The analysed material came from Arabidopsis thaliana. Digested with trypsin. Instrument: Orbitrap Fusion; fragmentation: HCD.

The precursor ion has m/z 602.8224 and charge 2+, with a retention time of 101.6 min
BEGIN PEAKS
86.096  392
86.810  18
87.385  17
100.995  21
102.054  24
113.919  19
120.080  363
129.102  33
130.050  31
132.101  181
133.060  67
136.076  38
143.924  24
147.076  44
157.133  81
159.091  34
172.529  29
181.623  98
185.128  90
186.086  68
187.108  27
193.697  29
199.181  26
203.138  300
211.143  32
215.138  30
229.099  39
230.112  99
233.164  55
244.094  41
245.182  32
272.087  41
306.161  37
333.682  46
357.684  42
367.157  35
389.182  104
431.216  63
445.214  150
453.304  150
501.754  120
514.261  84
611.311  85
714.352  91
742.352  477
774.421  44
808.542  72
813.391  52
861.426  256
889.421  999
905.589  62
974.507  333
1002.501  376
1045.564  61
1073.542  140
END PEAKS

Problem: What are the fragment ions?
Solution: 86.096 [imm(L/I)], 102.054 [imm(E)], 120.080 [imm(F)], 132.101 [y1], 185.128 [y2-H2O], 203.138 [y2], 229.099 [internal-PM], 306.161 [b5^2+], 445.214 [b7^2+], 501.754 [b8^2+], 514.261 [b4], 611.311 [b5], 714.352 [a6], 742.352 [b6], 861.426 [a7], 889.421 [b7], 974.507 [a8], 1002.501 [b8], 1073.542 [b9]

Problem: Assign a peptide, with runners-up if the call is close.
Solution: LRDEPMFLAL 0.99

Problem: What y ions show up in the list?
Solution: y1 and y2.

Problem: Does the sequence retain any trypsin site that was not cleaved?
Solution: 1 missed: after R2.

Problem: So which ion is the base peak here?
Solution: The peak at m/z 889.421 is assigned to b7, which represents the first 7 residues (LRDEPMF), charge 1+.